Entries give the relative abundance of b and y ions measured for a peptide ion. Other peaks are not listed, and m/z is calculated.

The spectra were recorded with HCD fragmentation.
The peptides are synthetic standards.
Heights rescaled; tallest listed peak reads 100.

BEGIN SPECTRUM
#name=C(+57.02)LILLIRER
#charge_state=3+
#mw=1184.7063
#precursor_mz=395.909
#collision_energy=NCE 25
Ion m/z,I(rel) %,assignment
456.803,100,y7++
400.261,31,y6++
513.345,27,y8++
343.719,7,y5++
274.122,7,b2
175.119,3,y1
387.206,1,b3
287.177,1,y4++
460.263,1,y3
686.431,1,y5
573.347,1,y4
304.162,1,y2
500.290,1,b4
END SPECTRUM

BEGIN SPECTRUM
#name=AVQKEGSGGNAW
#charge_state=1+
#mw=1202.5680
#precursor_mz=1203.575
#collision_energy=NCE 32
Ion m/z,I(rel) %,assignment
556.309,100,b5
299.171,79,b3
905.411,74,y9
928.448,55,b10
999.485,51,b11
613.330,37,b6
427.266,33,b4
171.113,29,b2
700.362,27,b7
814.405,25,b9
777.316,23,y8
648.274,20,y7
757.384,19,b8
1033.470,17,y10
END SPECTRUM

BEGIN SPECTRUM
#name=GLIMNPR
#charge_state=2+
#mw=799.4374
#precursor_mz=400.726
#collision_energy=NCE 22
Ion m/z,I(rel) %,assignment
517.255,100,y4
630.339,84,y5
386.215,31,y3
315.673,30,y5++
171.113,21,b2
284.197,12,b3
272.172,8,y2
175.119,2,y1
372.215,1,y6++
415.237,1,b4
259.131,1,y4++
END SPECTRUM

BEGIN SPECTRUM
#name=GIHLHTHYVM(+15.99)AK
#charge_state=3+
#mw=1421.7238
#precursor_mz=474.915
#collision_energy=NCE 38
Ion m/z,I(rel) %,assignment
308.172,100,b3
147.113,91,y1
627.317,60,y5
218.150,48,y2
365.185,48,y3
464.254,35,y4
480.246,34,b8++
764.376,30,y6
421.256,29,b4
382.692,28,y6++
398.714,26,b7++
865.424,22,y7
501.745,14,y8++
171.113,14,b2
529.780,11,b9++
796.421,9,b7
433.215,8,y7++
279.661,7,b5++
END SPECTRUM

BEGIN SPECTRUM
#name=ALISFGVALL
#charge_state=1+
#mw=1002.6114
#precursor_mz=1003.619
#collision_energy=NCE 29
Ion m/z,I(rel) %,assignment
759.440,100,b8
688.403,46,b7
872.524,33,b9
185.128,33,b2
298.213,31,b3
385.245,21,b4
589.334,19,b6
245.186,12,y2
532.313,11,b5
END SPECTRUM

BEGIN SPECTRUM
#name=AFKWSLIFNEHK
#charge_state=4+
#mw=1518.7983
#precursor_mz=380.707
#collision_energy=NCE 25
Ion m/z,I(rel) %,assignment
674.326,100,y5
527.257,43,y4
337.666,35,y5++
394.208,32,y6++
483.594,24,y11+++
787.410,22,y6
587.306,22,y9++
284.172,19,y2
434.572,13,y10+++
620.319,12,b5
147.113,10,y1
733.403,9,b6
651.354,7,y10++
494.267,7,y8++
413.214,7,y3
450.751,5,y7++
219.113,5,b2
900.494,5,y7
987.526,5,y8
533.287,3,b4
497.281,2,b8++
300.836,2,y7+++
142.589,2,y2++
267.147,2,b4++
846.487,1,b7
264.132,1,y4++
347.208,1,b3
310.663,1,b5++
263.141,1,y6+++
END SPECTRUM

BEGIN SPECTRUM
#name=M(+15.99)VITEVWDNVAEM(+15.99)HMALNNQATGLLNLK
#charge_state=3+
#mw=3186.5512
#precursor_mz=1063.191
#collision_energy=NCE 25
Ion m/z,I(rel) %,assignment
1250.110,100,y22++
1414.689,97,y25++
360.195,78,b3
247.111,67,b2
1299.644,56,y23++
1364.165,51,y24++
1471.231,39,y26++
1157.070,38,y21++
1099.556,30,y20++
1042.535,30,y19++
689.354,29,b6
590.285,21,b5
892.961,10,y16++
657.429,8,y6
957.482,8,y17++
374.240,7,y3
461.243,7,b4
487.324,6,y4
260.197,6,y2
147.113,6,y1
END SPECTRUM

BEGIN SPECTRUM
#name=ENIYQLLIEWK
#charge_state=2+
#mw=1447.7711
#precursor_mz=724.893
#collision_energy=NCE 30
Ion m/z,I(rel) %,assignment
244.093,100,b2
1092.609,85,y8
801.487,54,y6
929.545,49,y7
333.192,46,y2
688.403,42,y5
575.319,41,y4
462.235,37,y3
357.177,32,b3
1205.693,16,y9
147.113,13,y1
761.383,7,b6
874.467,4,b7
648.299,3,b5
520.240,3,b4
546.808,2,y8++
987.551,2,b8
END SPECTRUM

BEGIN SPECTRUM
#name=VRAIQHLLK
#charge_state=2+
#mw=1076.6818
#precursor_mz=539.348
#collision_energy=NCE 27
Ion m/z,I(rel) %,assignment
409.753,100,b7++
466.295,61,b8++
353.211,52,b6++
818.500,41,b7
260.197,35,y2
705.415,31,b6
147.113,20,y1
931.584,19,b8
568.357,16,b5
373.281,10,y3
822.520,6,y7
510.340,5,y4
256.177,3,b2
440.298,3,b4
638.398,2,y5
END SPECTRUM

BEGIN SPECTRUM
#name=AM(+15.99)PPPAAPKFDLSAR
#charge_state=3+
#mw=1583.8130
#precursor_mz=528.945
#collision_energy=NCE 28
Ion m/z,I(rel) %,assignment
683.878,100,y13++
635.351,31,y12++
586.825,15,y11++
219.080,12,b2
1172.642,6,y11
933.515,4,y8
446.272,3,y4
708.367,2,y6
561.299,1,y5
467.261,1,y8++
1004.552,1,y9
502.780,1,y9++
1269.695,1,y12
175.119,1,y1
538.298,1,y10++
333.188,1,y3
1075.589,1,y10
354.687,1,y6++
836.462,1,y7
END SPECTRUM

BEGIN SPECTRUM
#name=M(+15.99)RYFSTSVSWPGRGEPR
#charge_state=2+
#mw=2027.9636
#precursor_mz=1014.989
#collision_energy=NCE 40
Ion m/z,I(rel) %,assignment
272.172,100,y2
175.119,25,y1
458.236,17,y4
941.471,8,y16++
768.411,7,y7
954.490,6,y8
863.421,6,y15++
1041.522,4,y9
614.315,3,y11++
1328.671,3,y12
END SPECTRUM